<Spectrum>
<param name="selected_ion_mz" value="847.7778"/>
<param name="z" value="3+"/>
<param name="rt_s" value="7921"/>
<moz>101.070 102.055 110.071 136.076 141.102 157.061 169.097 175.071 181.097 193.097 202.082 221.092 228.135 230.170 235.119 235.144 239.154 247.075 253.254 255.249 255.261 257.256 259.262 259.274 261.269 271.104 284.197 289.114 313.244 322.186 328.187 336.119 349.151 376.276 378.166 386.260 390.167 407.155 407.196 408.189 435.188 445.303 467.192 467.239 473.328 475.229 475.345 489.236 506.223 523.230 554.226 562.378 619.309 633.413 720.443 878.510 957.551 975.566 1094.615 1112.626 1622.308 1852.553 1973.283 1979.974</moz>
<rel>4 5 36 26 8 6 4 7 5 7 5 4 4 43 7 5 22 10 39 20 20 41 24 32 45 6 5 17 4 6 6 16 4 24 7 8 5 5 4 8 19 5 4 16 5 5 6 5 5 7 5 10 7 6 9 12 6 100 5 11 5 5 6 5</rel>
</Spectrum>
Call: SSNFYVGYDVIALHPGTSASVK(+229.16)
Confidence: probable
Chemical formula: C113[13C]4H178N27[15N]O35 | Monoisotopic mass: 2540.3114 Da | Error: +0.1 ppm | Protein: Hephaestin (MGAL_10B009401, A0A8B6EFS3) | Location: 864-885 | Protein's organism: Mytilus galloprovincialis
Labelled peaks: y1 = 376.276; y2 = 475.345; y3 = 562.378; y4 = 633.413; y5 = 720.443; y7 = 878.510; y8 = 975.566; y9 = 1112.626; b2 = 175.071; b3 = 289.114; y8-H2O = 957.551; y9-H2O = 1094.615; b2-H2O = 157.061; b3-H2O = 271.104; internal-VIA = 284.197; internal-ALH = 322.186; internal-DVI = 328.187; internal-GYD = 336.119; internal-SNF = 349.151; internal-YDV = 378.166; internal-VGYD = 435.188; Imm-H = 110.071; Imm-Y = 136.076; cleaved tag = 230.170

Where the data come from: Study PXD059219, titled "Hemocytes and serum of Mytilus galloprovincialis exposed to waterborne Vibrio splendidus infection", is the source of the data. The sample derives from Mytilus galloprovincialis. Hemolymph pools centrifuged into hemocytes and serum; urea/thiourea/CHAPS lysis, acetone precipitation, TCEP/IAA, trypsin digestion; TMT-10plex labelling (5 control, 5 infected), high-pH reversed-phase fractionation into 8 fractions; nanoLC-MS/MS on LTQ-Orbitrap Elite. Experimental condition: run type: fraction series; material: hemocytes; tmt mix: 5 control and 5 Vibrio splendidus infected pools; fraction: high pH fraction 5. Enzymatic digestion was performed using trypsin. The spectra were recorded on LTQ Orbitrap Elite.